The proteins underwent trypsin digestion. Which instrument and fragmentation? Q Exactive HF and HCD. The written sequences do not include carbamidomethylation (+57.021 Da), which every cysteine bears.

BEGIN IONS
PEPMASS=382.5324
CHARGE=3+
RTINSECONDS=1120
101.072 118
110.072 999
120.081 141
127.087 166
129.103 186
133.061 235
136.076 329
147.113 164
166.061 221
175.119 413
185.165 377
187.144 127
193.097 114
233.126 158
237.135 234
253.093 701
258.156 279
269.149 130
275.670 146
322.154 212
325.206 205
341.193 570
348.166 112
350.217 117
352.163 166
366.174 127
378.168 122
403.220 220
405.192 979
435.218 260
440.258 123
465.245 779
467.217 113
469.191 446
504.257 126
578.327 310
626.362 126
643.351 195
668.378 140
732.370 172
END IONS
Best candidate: LVHDLVM[Oxidation]M[Oxidation]R
Probability: 0.99
Modified residues: oxidation on M7 and oxidation on M8 | Monoisotopic mass: 1144.5733 Da | Precursor mass error: +1.8 ppm | Bonds covered: 7 of 8 | Order not shown by the fragments: L1-V2
Explained peaks: 175.12 (y1); 322.15 (y2); 469.19 (y3); 467.22 (y7 2+); 350.22 (b3); 465.25 (b4); 233.13 (b4 2+); 578.33 (b5); 258.16 (y2-CH4SO); 405.19 (y3-CH4SO); 504.26 (y4-CH4SO); 732.37 (y6-CH4SO); 435.22 (y7-CH4SO 2+); 185.17 (a2); 352.16 (internal VHD); 366.17 (internal HDL); 110.07 (imm. H)